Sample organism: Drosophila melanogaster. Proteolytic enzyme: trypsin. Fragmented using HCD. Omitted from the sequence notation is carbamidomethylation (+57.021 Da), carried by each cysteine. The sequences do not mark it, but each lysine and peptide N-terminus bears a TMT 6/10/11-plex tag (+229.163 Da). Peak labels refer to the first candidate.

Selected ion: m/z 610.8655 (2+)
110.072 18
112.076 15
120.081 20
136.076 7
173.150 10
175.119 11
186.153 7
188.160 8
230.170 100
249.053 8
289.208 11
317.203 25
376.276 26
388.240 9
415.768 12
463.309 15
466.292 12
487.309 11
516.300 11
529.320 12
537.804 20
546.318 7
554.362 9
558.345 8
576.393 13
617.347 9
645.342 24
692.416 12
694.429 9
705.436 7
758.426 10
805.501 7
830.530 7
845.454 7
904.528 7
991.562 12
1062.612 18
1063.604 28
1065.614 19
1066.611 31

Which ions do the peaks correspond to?
230.170 -> tag ion; 289.208 -> a1; 317.203 -> b1; 376.276 -> y1; 388.240 -> b2; 463.309 -> y2; 516.300 -> b3; 576.393 -> y3; 617.347 -> a4; 645.342 -> b4; 705.436 -> y4; 758.426 -> b5; 845.454 -> b6; 904.528 -> y6

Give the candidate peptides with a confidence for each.
SAQELSK
Assignment confidence: 99%